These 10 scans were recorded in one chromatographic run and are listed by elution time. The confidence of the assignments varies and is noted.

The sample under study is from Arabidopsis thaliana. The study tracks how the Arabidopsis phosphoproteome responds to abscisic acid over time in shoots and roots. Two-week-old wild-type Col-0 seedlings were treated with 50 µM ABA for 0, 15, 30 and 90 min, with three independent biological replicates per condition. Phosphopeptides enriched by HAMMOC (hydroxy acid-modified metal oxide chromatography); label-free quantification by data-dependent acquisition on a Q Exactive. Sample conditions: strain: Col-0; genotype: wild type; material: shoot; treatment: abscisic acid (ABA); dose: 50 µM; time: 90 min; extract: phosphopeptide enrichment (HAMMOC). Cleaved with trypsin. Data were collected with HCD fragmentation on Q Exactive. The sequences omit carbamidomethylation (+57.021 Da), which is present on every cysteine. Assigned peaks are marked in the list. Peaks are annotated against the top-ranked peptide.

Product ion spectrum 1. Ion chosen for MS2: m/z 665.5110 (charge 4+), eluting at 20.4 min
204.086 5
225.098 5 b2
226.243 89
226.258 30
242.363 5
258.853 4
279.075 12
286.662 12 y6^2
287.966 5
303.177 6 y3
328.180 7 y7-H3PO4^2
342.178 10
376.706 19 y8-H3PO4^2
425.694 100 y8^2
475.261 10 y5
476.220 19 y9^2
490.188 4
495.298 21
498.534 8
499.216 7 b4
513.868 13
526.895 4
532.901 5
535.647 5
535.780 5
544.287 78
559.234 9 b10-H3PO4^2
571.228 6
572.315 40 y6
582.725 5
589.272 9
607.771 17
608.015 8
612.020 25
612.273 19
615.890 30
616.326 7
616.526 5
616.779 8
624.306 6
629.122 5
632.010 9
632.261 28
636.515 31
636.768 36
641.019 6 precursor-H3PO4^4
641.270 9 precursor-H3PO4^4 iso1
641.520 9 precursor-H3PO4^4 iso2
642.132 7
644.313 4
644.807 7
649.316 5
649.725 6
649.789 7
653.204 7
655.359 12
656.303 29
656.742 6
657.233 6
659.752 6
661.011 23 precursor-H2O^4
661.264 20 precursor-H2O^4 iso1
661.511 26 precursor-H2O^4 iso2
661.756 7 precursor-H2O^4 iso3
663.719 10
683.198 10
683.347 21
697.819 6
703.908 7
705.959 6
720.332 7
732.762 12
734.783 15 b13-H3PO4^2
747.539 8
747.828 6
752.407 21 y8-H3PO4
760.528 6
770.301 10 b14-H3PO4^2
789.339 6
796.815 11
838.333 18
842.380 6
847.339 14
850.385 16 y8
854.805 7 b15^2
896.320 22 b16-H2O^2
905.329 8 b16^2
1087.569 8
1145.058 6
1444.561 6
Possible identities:
* HSHHHHS[+79.9663]SSTPS[+79.9663]SAATPT[+79.9663]PTAGAR, less likely, 15%
* HSHHHHS[+79.9663]SSTPSS[+79.9663]AATPT[+79.9663]PTAGAR, less likely, 10%
* HSHHHHSS[+79.9663]STPS[+79.9663]SAATPT[+79.9663]PTAGAR, less likely, 10%
* HSHHHHSSST[+79.9663]PS[+79.9663]SAATPT[+79.9663]PTAGAR, less likely, 10%
* another sequence or form, about even, 55%
Localization is not certain.

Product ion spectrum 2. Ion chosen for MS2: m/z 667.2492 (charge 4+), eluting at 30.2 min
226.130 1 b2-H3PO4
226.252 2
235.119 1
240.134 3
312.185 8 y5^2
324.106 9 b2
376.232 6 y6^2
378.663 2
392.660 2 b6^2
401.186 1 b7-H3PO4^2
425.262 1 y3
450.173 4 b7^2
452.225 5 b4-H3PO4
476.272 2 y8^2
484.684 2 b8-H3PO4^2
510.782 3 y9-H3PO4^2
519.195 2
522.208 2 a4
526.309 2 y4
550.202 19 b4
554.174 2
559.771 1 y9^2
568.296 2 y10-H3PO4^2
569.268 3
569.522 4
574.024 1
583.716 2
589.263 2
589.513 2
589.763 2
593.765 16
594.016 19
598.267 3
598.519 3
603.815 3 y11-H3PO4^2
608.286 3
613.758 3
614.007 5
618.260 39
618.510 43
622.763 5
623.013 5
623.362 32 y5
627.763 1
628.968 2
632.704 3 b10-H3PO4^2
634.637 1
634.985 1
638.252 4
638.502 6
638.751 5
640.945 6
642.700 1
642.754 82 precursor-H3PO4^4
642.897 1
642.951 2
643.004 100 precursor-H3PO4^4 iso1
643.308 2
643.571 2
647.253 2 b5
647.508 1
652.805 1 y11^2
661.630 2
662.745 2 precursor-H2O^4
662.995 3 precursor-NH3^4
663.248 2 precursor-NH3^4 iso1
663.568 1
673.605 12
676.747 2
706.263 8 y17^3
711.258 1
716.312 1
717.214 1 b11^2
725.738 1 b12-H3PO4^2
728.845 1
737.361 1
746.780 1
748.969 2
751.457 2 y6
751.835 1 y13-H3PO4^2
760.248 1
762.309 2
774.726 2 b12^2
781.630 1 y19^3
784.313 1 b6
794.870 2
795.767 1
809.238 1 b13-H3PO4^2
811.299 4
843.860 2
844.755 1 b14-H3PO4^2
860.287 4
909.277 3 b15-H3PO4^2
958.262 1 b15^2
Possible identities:
* RS[+79.9663]PEPHDS[+79.9663]S[+79.9663]EADS[+79.9663]AEKPTHIR, almost certain, 99%
Share of listed intensity explained: 57%
Cleavages seen: 13 of 20

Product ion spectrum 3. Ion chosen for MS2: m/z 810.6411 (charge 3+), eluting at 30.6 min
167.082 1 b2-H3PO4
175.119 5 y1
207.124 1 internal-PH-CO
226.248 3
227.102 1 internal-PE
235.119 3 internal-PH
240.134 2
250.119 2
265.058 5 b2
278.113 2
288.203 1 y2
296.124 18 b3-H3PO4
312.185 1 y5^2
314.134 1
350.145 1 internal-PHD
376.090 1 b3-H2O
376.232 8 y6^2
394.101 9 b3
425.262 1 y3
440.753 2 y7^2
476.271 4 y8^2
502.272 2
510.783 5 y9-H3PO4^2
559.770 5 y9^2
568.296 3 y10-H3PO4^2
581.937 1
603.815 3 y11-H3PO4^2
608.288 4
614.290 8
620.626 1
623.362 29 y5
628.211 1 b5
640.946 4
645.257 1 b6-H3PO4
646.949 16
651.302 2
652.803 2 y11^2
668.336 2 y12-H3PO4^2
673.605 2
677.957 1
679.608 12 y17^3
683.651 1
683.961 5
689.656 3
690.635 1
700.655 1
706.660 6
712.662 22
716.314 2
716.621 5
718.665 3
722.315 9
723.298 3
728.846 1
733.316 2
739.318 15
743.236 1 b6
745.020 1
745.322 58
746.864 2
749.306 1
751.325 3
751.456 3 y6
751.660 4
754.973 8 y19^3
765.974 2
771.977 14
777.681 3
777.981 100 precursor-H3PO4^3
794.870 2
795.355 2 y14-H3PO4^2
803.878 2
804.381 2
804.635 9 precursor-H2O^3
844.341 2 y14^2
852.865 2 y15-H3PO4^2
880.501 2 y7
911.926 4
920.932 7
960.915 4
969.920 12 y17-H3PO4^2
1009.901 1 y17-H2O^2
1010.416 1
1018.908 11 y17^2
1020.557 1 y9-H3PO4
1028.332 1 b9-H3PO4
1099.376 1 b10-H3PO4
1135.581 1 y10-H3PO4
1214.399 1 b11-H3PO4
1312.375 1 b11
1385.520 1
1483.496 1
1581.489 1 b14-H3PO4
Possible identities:
* S[+79.9663]PEPHDSS[+79.9663]EADS[+79.9663]AEKPTHIR, about even, 50%
* S[+79.9663]PEPHDS[+79.9663]SEADS[+79.9663]AEKPTHIR, about even, 50%
Localization is not certain.

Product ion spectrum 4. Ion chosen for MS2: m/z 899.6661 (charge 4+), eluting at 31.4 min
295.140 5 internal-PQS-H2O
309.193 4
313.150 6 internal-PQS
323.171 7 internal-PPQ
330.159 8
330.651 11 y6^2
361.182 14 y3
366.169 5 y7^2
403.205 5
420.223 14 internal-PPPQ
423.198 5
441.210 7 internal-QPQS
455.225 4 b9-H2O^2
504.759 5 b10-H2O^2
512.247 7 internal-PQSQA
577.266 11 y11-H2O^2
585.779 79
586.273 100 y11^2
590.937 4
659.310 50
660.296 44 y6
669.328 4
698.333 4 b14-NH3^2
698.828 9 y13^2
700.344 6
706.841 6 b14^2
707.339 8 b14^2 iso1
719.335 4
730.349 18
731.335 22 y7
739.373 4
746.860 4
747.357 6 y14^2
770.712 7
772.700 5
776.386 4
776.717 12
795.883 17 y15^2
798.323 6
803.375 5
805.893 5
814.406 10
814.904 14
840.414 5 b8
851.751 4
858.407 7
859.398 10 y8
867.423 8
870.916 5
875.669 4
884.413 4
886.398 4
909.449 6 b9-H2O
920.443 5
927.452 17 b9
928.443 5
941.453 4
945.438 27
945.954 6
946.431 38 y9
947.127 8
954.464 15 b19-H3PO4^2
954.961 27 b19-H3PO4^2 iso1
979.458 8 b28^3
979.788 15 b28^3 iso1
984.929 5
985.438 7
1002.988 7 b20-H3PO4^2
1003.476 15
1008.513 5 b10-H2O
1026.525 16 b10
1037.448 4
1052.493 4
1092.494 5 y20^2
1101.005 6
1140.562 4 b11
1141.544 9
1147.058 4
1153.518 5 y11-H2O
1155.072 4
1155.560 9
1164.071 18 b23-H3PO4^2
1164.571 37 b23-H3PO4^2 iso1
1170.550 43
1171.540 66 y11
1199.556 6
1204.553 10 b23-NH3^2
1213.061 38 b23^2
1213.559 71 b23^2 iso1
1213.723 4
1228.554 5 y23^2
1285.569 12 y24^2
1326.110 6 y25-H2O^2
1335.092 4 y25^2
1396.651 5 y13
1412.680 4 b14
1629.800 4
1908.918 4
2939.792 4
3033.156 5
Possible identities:
* KPVQSENGSVNGNTS[+79.9663]KPNSPPPQPQSQAPSN[+0.9840]GER, about even, 60%
* KPVQSENGSVNGNTS[+79.9663]KPNSPPPQPQ[+0.9840]SQAPSNGER, less likely, 15%
* KPVQSENGSVNGNTS[+79.9663]KPNSPPPQ[+0.9840]PQSQAPSNGER, less likely, 10%
* another sequence or form, less likely, 15%

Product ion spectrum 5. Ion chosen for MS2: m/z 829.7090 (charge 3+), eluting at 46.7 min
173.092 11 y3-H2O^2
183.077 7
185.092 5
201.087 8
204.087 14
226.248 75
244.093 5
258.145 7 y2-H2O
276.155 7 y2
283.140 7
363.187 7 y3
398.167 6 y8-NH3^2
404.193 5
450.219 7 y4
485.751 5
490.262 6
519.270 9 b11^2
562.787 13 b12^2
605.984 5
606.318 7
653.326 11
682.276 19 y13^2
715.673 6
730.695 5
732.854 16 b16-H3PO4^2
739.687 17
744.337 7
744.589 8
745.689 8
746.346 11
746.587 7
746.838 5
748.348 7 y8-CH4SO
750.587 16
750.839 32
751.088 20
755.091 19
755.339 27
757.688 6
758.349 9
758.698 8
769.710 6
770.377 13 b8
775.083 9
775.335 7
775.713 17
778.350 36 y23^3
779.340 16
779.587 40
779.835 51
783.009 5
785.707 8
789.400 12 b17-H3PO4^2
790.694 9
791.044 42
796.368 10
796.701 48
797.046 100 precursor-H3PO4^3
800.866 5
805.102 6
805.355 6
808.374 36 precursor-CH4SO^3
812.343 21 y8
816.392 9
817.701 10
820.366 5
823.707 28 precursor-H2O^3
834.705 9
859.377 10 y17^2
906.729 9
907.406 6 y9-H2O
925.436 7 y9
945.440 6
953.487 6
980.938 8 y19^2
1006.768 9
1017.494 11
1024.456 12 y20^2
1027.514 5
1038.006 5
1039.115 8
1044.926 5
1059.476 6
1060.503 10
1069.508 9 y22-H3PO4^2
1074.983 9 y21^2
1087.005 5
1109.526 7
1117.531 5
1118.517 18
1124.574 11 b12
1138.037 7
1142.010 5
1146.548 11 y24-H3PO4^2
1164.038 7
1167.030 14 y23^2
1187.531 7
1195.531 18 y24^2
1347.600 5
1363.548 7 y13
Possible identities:
* PGPSTSSRPGLSPSS[+79.9663]SIGSM[+15.9949]ASSEK, about even, 40%
* PGPSTSSRPGLSPSSS[+79.9663]IGSM[+15.9949]ASSEK, less likely, 35%
* PGPSTSSRPGLSPS[+79.9663]SSIGSM[+15.9949]ASSEK, less likely, 20%
Localization is not certain.

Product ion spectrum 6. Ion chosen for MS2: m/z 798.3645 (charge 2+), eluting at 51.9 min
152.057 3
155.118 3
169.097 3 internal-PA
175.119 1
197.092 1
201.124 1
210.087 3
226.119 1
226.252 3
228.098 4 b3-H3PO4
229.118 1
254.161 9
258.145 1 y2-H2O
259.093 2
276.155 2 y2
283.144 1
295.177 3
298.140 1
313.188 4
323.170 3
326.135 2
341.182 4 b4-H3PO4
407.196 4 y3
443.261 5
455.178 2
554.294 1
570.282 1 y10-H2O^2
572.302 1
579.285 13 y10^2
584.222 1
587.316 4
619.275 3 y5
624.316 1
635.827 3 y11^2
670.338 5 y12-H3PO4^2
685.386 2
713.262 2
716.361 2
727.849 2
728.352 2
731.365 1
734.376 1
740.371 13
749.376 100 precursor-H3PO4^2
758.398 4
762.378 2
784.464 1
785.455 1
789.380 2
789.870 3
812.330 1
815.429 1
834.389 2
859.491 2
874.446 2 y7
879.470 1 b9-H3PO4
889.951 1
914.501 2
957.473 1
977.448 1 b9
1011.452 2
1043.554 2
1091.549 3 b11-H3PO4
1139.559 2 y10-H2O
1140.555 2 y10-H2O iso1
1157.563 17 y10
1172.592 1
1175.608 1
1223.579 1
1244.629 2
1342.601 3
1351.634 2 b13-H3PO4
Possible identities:
* ASS[+79.9663]IPADRVPDMEK, almost certain, 98%
Share of listed intensity explained: 60%
Cleavages seen: 6 of 13
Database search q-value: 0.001

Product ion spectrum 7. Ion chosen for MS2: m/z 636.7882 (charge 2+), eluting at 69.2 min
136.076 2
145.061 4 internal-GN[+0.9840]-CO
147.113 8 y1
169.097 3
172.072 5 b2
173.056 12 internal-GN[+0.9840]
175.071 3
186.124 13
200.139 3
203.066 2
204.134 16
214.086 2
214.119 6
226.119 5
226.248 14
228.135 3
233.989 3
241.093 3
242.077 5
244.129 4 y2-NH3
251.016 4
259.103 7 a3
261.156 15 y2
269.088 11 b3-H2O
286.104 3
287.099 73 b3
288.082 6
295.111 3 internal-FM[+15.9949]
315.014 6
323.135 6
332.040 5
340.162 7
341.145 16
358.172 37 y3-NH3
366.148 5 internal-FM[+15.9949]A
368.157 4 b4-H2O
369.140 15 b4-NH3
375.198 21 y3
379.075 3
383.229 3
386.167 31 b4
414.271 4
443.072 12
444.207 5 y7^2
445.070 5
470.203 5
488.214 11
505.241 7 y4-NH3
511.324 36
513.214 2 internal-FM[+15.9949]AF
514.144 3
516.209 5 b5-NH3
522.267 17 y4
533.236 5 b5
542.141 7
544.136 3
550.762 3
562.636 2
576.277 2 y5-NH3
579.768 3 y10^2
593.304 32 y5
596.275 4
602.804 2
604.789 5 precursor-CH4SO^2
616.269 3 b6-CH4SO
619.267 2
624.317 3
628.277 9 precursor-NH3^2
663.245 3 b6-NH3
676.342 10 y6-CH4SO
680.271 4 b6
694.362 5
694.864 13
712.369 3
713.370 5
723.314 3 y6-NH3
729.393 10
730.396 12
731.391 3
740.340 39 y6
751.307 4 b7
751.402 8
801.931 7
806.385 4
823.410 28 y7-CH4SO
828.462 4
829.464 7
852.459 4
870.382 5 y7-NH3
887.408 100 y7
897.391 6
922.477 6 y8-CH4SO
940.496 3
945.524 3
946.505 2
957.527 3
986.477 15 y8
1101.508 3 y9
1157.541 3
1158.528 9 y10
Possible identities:
* NGN[+0.9840]VFM[+15.9949]AFNNK, about even, 50%
* N[+0.9840]GNVFM[+15.9949]AFNNK, about even, 45%
Localization is not certain.

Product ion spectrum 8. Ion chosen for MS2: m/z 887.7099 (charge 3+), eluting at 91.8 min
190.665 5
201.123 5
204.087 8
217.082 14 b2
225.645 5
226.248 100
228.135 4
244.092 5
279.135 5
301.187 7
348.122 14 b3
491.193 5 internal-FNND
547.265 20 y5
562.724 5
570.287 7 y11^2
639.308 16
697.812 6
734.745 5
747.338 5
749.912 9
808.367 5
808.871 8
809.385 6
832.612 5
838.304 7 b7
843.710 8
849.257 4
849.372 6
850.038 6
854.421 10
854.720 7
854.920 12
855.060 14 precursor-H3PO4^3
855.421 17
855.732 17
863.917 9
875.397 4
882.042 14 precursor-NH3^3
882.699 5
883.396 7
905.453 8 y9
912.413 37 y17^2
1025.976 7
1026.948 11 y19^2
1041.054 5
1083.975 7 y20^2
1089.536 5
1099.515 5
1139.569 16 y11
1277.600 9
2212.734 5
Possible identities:
* TDMFNNDPSFVSS[+79.9663]PHSTGIPGSMR, more likely than not, 65%
* TDMFNNDPSFVS[+79.9663]SPHSTGIPGSMR, less likely, 15%
* TDMFNNDPS[+79.9663]FVSSPHSTGIPGSMR, less likely, 10%
Localization is not certain.

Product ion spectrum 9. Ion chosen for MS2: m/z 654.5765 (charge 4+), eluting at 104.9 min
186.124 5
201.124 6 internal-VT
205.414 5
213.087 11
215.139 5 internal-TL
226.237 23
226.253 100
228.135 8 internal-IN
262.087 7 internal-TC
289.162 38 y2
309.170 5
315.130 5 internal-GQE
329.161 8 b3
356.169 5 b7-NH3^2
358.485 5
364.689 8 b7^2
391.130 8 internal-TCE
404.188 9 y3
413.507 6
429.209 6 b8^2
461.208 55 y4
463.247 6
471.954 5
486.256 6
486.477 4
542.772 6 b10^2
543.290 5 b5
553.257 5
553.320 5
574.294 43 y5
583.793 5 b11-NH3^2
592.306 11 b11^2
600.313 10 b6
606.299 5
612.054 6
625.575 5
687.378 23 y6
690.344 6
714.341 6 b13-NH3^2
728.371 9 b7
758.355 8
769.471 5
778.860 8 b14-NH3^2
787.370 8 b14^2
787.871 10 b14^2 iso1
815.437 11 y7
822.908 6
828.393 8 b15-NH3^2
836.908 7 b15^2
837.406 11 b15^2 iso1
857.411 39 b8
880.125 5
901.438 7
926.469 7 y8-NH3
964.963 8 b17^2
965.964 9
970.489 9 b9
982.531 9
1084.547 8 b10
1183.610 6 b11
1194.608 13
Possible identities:
* GRDTLGQEINVTCEVQQLLGN[+0.9840]NR, highly likely, 95%
Share of listed intensity explained: 61%
Cleavages seen: 16 of 22
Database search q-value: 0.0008

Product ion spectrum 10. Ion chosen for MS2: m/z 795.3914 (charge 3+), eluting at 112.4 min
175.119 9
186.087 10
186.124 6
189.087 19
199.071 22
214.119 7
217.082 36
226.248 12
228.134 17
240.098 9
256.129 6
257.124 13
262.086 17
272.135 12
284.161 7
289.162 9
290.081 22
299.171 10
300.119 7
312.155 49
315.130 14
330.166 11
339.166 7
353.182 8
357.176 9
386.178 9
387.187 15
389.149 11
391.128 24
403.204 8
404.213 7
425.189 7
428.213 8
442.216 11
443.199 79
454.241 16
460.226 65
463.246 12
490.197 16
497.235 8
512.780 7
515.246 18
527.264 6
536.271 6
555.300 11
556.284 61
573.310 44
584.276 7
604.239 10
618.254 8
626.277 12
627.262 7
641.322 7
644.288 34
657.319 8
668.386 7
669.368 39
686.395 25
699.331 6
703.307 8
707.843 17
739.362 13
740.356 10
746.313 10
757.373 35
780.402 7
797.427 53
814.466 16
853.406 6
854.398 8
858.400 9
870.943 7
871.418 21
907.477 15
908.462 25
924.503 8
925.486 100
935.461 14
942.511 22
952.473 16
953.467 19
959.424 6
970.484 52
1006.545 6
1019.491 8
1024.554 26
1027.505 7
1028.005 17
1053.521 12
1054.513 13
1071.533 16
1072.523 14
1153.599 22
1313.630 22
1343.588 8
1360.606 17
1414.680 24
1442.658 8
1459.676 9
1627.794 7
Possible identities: none found